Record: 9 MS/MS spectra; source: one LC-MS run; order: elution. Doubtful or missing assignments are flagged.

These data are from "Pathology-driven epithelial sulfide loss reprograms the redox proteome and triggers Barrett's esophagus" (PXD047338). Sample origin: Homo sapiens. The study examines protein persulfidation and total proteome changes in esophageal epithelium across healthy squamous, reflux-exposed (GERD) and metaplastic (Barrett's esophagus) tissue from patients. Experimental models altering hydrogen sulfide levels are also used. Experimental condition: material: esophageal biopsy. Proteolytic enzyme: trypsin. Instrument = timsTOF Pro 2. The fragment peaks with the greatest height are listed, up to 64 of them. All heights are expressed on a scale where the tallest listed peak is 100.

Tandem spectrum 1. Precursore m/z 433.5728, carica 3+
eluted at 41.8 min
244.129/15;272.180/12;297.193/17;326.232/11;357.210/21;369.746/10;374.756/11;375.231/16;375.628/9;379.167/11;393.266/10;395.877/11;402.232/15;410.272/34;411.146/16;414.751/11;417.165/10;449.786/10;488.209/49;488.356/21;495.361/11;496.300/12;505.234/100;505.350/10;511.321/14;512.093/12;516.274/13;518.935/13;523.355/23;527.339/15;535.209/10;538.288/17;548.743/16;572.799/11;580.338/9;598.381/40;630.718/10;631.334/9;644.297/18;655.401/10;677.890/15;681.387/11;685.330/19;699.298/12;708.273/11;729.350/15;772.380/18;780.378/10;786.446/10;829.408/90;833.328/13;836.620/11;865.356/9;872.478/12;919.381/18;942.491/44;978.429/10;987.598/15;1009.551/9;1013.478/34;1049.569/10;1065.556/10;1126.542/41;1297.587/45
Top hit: DKILGAT[Dehydrated]IENSR (80%) / anything else (20%)
Precursor neutral mass: 1297.697 Da
Fragment matches:
244.129/15 [b2];272.180/12 [unknown];297.193/17 [unknown];326.232/11 [unknown];357.210/21 [b3];369.746/10 [unknown];374.756/11 [unknown];375.231/16 [unknown];375.628/9 [unknown];379.167/11 [unknown];393.266/10 [unknown];395.877/11 [unknown];402.232/15 [unknown];410.272/34 [unknown];411.146/16 [unknown];414.751/11 [unknown];417.165/10 [unknown];449.786/10 [unknown];488.209/49 [y4-NH3];488.356/21 [unknown];495.361/11 [unknown];496.300/12 [unknown];505.234/100 [y4];505.350/10 [unknown];511.321/14 [unknown];512.093/12 [unknown];516.274/13 [unknown];518.935/13 [unknown];523.355/23 [unknown];527.339/15 [unknown];535.209/10 [unknown];538.288/17 [unknown];548.743/16 [unknown];572.799/11 [unknown];580.338/9 [b6-H2O];598.381/40 [unknown];630.718/10 [unknown];631.334/9 [unknown];644.297/18 [unknown];655.401/10 [unknown];677.890/15 [unknown];681.387/11 [b7];685.330/19 [unknown];699.298/12 [unknown];708.273/11 [unknown];729.350/15 [unknown];772.380/18 [unknown];780.378/10 [unknown];786.446/10 [unknown];829.408/90 [y8];833.328/13 [unknown];836.620/11 [unknown];865.356/9 [unknown];872.478/12 [unknown];919.381/18 [unknown];942.491/44 [y9];978.429/10 [unknown];987.598/15 [unknown];1009.551/9 [unknown];1013.478/34 [unknown];1049.569/10 [unknown];1065.556/10 [unknown];1126.542/41 [unknown];1297.587/45 [unknown]

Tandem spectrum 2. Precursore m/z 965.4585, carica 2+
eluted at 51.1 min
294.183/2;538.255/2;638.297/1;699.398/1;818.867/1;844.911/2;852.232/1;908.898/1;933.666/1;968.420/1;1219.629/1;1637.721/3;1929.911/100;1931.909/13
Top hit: LQSELKTM[Dioxidation]QDSVEDFK (35%) / anything else (65%)
Precursor neutral mass: 1928.902 Da
Fragment matches:
294.183/2 [y2];538.255/2 [y4];638.297/1 [b11-H2O^2];699.398/1 [b6];818.867/1 [b14^2];844.911/2 [unknown];852.232/1 [unknown];908.898/1 [unknown];933.666/1 [unknown];968.420/1 [unknown];1219.629/1 [unknown];1637.721/3 [unknown];1929.911/100 [precursor];1931.909/13 [unknown]

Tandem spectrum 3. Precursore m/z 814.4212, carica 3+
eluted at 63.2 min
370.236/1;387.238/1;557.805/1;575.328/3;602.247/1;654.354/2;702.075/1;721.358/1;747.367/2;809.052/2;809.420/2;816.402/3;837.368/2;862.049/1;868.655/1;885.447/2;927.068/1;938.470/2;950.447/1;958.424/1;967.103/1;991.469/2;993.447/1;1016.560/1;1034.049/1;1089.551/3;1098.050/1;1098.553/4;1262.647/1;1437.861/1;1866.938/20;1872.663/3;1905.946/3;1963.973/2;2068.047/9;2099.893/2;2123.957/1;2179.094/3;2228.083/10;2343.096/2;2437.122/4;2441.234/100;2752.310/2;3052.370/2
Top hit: VFQSLPHENKPLTLSNYQTN[Ammonia-loss]K (15%) / VFQSLPHENKPLTLSN[Ammonia-loss]YQTNK (15%) / anything else (70%)
Too few site-determining ions to place the modification firmly.
Precursor neutral mass: 2440.242 Da
Fragment matches (first sequence):
370.236/1 [unknown];387.238/1 [unknown];557.805/1 [unknown];575.328/3 [b5];602.247/1 [unknown];654.354/2 [b6-H2O];702.075/1 [unknown];721.358/1 [unknown];747.367/2 [unknown];809.052/2 [unknown];809.420/2 [b7];816.402/3 [unknown];837.368/2 [y7];862.049/1 [unknown];868.655/1 [unknown];885.447/2 [y15^2];927.068/1 [unknown];938.470/2 [b8];950.447/1 [y8];958.424/1 [unknown];967.103/1 [unknown];991.469/2 [unknown];993.447/1 [unknown];1016.560/1 [unknown];1034.049/1 [y18^2];1089.551/3 [y19-NH3^2];1098.050/1 [y19^2];1098.553/4 [unknown];1262.647/1 [unknown];1437.861/1 [unknown];1866.938/20 [y16];1872.663/3 [unknown];1905.946/3 [unknown];1963.973/2 [unknown];2068.047/9 [unknown];2099.893/2 [unknown];2123.957/1 [unknown];2179.094/3 [unknown];2228.083/10 [unknown];2343.096/2 [unknown];2437.122/4 [unknown];2441.234/100 [precursor];2752.310/2 [unknown];3052.370/2 [unknown]

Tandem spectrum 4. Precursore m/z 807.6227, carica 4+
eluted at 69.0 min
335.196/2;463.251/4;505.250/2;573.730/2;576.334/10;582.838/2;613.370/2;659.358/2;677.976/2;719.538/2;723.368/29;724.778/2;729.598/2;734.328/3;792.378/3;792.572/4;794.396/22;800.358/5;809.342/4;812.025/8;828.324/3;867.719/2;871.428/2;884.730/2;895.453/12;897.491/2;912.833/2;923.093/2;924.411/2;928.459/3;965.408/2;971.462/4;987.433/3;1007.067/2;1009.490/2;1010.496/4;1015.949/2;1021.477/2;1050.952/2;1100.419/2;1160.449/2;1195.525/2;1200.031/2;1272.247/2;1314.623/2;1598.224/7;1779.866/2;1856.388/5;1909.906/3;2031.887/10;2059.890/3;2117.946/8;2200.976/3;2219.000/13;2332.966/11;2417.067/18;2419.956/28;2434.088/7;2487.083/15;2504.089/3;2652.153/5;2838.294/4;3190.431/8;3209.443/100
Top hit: none found
Precursor neutral mass: 3226.462 Da

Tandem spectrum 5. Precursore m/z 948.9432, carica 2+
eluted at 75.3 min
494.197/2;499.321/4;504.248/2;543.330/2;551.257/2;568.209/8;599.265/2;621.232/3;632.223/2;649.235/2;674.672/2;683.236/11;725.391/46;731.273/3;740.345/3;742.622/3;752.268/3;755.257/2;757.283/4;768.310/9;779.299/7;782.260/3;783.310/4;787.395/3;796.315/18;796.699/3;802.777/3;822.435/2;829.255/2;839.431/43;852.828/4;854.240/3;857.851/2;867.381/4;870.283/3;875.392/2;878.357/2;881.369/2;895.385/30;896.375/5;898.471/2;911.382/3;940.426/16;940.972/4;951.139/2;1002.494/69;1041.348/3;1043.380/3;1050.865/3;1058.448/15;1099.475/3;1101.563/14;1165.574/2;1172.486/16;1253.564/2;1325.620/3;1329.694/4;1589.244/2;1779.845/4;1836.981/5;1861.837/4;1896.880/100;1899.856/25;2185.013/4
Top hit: FQM[Dioxidation]EDLVYNPEQVPR (90%)
Precursor mass error: -0.3 ppm; Matched intensity: 70%; Precursor neutral mass: 1895.872 Da; Order not fixed by the main ion series: Q2-E4, P10-R15
Fragment matches:
494.197/2 [unknown];499.321/4 [unknown];504.248/2 [unknown];543.330/2 [unknown];551.257/2 [unknown];568.209/8 [b4];599.265/2 [unknown];621.232/3 [unknown];632.223/2 [unknown];649.235/2 [unknown];674.672/2 [unknown];683.236/11 [b5];725.391/46 [y6];731.273/3 [unknown];740.345/3 [unknown];742.622/3 [unknown];752.268/3 [unknown];755.257/2 [unknown];757.283/4 [unknown];768.310/9 [unknown];779.299/7 [b6-NH3];782.260/3 [unknown];783.310/4 [unknown];787.395/3 [unknown];796.315/18 [b6];796.699/3 [unknown];802.777/3 [unknown];822.435/2 [unknown];829.255/2 [unknown];839.431/43 [y7];852.828/4 [unknown];854.240/3 [unknown];857.851/2 [unknown];867.381/4 [unknown];870.283/3 [unknown];875.392/2 [y14^2];878.357/2 [b7-NH3];881.369/2 [unknown];895.385/30 [b7];896.375/5 [unknown];898.471/2 [unknown];911.382/3 [unknown];940.426/16 [precursor-NH3^2];940.972/4 [unknown];951.139/2 [unknown];1002.494/69 [y8];1041.348/3 [unknown];1043.380/3 [unknown];1050.865/3 [unknown];1058.448/15 [b8];1099.475/3 [unknown];1101.563/14 [y9];1165.574/2 [unknown];1172.486/16 [b9];1253.564/2 [unknown];1325.620/3 [unknown];1329.694/4 [y11];1589.244/2 [unknown];1779.845/4 [unknown];1836.981/5 [unknown];1861.837/4 [unknown];1896.880/100 [precursor];1899.856/25 [unknown];2185.013/4 [unknown]

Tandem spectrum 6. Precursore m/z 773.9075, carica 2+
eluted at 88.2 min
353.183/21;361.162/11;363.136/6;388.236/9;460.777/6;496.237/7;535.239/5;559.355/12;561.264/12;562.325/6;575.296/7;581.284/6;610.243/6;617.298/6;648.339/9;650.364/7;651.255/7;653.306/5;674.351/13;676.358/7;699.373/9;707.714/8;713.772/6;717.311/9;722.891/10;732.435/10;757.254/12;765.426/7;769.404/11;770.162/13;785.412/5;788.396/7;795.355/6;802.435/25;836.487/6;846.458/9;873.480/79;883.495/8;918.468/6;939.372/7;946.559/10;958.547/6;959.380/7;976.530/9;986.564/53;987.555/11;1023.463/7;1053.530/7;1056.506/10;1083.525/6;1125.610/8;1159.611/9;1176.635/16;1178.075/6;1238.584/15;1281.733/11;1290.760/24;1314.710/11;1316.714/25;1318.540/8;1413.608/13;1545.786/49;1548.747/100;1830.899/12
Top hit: EQLW[Trp->Kynurenin]LANEGLITR (40%) / anything else (60%)
Precursor neutral mass: 1545.800 Da
Fragment matches:
353.183/21 [b3-H2O];361.162/11 [unknown];363.136/6 [unknown];388.236/9 [unknown];460.777/6 [unknown];496.237/7 [unknown];535.239/5 [unknown];559.355/12 [y5];561.264/12 [b4];562.325/6 [unknown];575.296/7 [unknown];581.284/6 [unknown];610.243/6 [unknown];617.298/6 [unknown];648.339/9 [unknown];650.364/7 [unknown];651.255/7 [unknown];653.306/5 [unknown];674.351/13 [b5];676.358/7 [unknown];699.373/9 [unknown];707.714/8 [unknown];713.772/6 [unknown];717.311/9 [unknown];722.891/10 [unknown];732.435/10 [unknown];757.254/12 [unknown];765.426/7 [unknown];769.404/11 [unknown];770.162/13 [unknown];785.412/5 [y7-NH3];788.396/7 [unknown];795.355/6 [unknown];802.435/25 [y7];836.487/6 [unknown];846.458/9 [unknown];873.480/79 [y8];883.495/8 [unknown];918.468/6 [unknown];939.372/7 [unknown];946.559/10 [unknown];958.547/6 [unknown];959.380/7 [unknown];976.530/9 [unknown];986.564/53 [y9];987.555/11 [unknown];1023.463/7 [unknown];1053.530/7 [unknown];1056.506/10 [unknown];1083.525/6 [unknown];1125.610/8 [unknown];1159.611/9 [y10-NH3];1176.635/16 [y10];1178.075/6 [unknown];1238.584/15 [unknown];1281.733/11 [unknown];1290.760/24 [unknown];1314.710/11 [unknown];1316.714/25 [unknown];1318.540/8 [unknown];1413.608/13 [unknown];1545.786/49 [unknown];1548.747/100 [unknown];1830.899/12 [unknown]

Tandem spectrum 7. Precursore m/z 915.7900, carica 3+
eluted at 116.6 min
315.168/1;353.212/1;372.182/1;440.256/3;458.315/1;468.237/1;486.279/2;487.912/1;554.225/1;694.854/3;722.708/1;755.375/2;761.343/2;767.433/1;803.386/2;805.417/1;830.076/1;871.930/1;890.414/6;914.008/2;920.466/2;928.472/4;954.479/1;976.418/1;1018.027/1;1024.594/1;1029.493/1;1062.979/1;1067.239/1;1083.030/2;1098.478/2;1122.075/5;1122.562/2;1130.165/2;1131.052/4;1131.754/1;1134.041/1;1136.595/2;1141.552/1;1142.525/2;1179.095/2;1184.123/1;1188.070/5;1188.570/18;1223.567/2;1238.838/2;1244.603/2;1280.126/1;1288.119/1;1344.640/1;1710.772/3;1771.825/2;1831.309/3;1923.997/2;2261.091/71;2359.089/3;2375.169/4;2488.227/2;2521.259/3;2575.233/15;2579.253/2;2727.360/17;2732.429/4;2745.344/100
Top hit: GISLNPEQW[Trp->Kynurenin]SQLKEQISDIDDAVR (35%) / anything else (65%)
Precursor neutral mass: 2744.348 Da
Fragment matches:
315.168/1 [unknown];353.212/1 [b4-H2O];372.182/1 [unknown];440.256/3 [unknown];458.315/1 [unknown];468.237/1 [b5-NH3];486.279/2 [unknown];487.912/1 [unknown];554.225/1 [unknown];694.854/3 [y12^2];722.708/1 [unknown];755.375/2 [unknown];761.343/2 [unknown];767.433/1 [unknown];803.386/2 [y7];805.417/1 [unknown];830.076/1 [y21^3];871.930/1 [b15^2];890.414/6 [y8];914.008/2 [unknown];920.466/2 [unknown];928.472/4 [b16^2];954.479/1 [unknown];976.418/1 [unknown];1018.027/1 [y17^2];1024.594/1 [unknown];1029.493/1 [b9];1062.979/1 [unknown];1067.239/1 [unknown];1083.030/2 [unknown];1098.478/2 [unknown];1122.075/5 [unknown];1122.562/2 [y19-NH3^2];1130.165/2 [unknown];1131.052/4 [y19^2];1131.754/1 [unknown];1134.041/1 [unknown];1136.595/2 [unknown];1141.552/1 [unknown];1142.525/2 [unknown];1179.095/2 [y20-H2O^2];1184.123/1 [unknown];1188.070/5 [y20^2];1188.570/18 [unknown];1223.567/2 [unknown];1238.838/2 [unknown];1244.603/2 [b11];1280.126/1 [unknown];1288.119/1 [y22^2];1344.640/1 [unknown];1710.772/3 [unknown];1771.825/2 [unknown];1831.309/3 [unknown];1923.997/2 [unknown];2261.091/71 [y19];2359.089/3 [unknown];2375.169/4 [y20];2488.227/2 [y21];2521.259/3 [unknown];2575.233/15 [y22];2579.253/2 [unknown];2727.360/17 [unknown];2732.429/4 [unknown];2745.344/100 [precursor]

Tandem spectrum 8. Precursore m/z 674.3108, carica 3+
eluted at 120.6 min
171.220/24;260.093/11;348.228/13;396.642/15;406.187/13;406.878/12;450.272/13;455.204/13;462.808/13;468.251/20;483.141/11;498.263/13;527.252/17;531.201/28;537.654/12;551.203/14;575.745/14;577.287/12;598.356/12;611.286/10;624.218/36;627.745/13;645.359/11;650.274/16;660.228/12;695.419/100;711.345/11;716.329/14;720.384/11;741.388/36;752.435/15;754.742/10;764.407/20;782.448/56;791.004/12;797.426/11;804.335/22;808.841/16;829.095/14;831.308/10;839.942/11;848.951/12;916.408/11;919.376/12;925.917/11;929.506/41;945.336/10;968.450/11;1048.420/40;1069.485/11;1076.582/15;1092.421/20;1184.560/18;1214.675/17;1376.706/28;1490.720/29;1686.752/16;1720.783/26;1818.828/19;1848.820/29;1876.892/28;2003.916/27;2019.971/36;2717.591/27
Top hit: unknown
Precursor neutral mass: 2019.911 Da

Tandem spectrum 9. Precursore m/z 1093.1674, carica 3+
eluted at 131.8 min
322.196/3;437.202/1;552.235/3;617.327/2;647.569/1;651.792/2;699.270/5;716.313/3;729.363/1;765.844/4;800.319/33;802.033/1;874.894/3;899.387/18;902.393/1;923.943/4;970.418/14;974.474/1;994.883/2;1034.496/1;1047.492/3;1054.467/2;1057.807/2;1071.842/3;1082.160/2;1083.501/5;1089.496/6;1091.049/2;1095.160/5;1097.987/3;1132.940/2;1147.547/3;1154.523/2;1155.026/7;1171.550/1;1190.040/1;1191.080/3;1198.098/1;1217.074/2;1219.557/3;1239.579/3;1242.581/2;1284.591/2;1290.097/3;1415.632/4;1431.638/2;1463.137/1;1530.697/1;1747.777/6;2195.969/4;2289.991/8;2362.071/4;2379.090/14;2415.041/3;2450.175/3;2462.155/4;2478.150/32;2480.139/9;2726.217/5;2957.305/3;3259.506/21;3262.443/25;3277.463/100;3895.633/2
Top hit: KM[Dioxidation]DLIDLEDETIDAEVMNSLAVTM[Oxidation]DDFR (30%) / anything else (70%)
Precursor neutral mass: 3276.480 Da
Fragment matches:
322.196/3 [unknown];437.202/1 [unknown];552.235/3 [y4];617.327/2 [unknown];647.569/1 [unknown];651.792/2 [unknown];699.270/5 [y5];716.313/3 [unknown];729.363/1 [unknown];765.844/4 [unknown];800.319/33 [y6];802.033/1 [unknown];874.894/3 [unknown];899.387/18 [y7];902.393/1 [unknown];923.943/4 [unknown];970.418/14 [y8];974.474/1 [unknown];994.883/2 [unknown];1034.496/1 [unknown];1047.492/3 [unknown];1054.467/2 [b18^2];1057.807/2 [unknown];1071.842/3 [unknown];1082.160/2 [unknown];1083.501/5 [y9];1089.496/6 [unknown];1091.049/2 [unknown];1095.160/5 [unknown];1097.987/3 [b19^2];1132.940/2 [unknown];1147.547/3 [unknown];1154.523/2 [b20^2];1155.026/7 [unknown];1171.550/1 [unknown];1190.040/1 [b21^2];1191.080/3 [unknown];1198.098/1 [unknown];1217.074/2 [unknown];1219.557/3 [unknown];1239.579/3 [b22^2];1242.581/2 [unknown];1284.591/2 [y11];1290.097/3 [b23^2];1415.632/4 [y12];1431.638/2 [b12-NH3];1463.137/1 [unknown];1530.697/1 [unknown];1747.777/6 [unknown];2195.969/4 [unknown];2289.991/8 [unknown];2362.071/4 [b21-NH3];2379.090/14 [b21];2415.041/3 [unknown];2450.175/3 [unknown];2462.155/4 [unknown];2478.150/32 [b22];2480.139/9 [unknown];2726.217/5 [b24];2957.305/3 [unknown];3259.506/21 [unknown];3262.443/25 [unknown];3277.463/100 [precursor];3895.633/2 [unknown]